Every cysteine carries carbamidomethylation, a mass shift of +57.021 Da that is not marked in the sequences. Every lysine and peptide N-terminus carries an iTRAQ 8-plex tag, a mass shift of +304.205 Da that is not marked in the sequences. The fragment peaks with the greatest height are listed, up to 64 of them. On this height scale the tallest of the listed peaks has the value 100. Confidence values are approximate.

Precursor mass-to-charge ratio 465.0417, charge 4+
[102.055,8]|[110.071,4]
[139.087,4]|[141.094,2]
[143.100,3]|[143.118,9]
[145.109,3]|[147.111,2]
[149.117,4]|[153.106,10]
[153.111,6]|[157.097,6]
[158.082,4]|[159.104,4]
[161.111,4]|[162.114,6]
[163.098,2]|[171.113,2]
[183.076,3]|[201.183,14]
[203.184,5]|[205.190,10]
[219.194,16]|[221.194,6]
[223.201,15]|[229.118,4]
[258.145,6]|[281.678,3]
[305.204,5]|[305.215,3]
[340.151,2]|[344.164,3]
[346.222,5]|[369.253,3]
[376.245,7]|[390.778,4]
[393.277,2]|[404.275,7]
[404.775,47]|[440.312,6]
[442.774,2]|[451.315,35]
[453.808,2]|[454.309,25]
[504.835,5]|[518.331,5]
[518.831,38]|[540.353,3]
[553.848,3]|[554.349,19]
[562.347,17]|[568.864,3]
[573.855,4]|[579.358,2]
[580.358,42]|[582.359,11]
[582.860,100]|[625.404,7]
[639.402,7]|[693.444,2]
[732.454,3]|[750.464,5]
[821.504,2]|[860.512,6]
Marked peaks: 451.32 -> y1 +K; 580.36 -> y2 +E; 693.44 -> y3 +I; 750.46 -> y4 +G; 821.50 -> y5 +A; 376.25 -> b1 +A; 404.78 -> b2²⁺ +K; 454.31 -> b3²⁺ +V; 518.83 -> b4²⁺ +E; 554.35 -> b5²⁺ +A; 582.86 -> b6²⁺ +G; 639.40 -> b7²⁺ +I; 562.35 -> y2-H2O; 281.68 -> y2-H2O²⁺; 732.45 -> y4-H2O; 573.86 -> b6-H2O²⁺; 143.12 -> GI-CO internal; 171.11 -> GI internal; 229.12 -> VE internal; 102.06 -> Imm-E; 305.22 -> cleaved tag
Peptide call: AKVEAGIEK
Match confidence: near certain
Precursor error: -6.6 ppm
Bonds covered: 8 of 8
Precursor neutral mass: 1856.138 Da
Residues the ladder does not order: none

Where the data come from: Organism(s): Phaeodactylum tricornutum. Recorded for this sample: material: cells; fraction: fraction 1. These spectra were measured on LTQ Orbitrap Velos.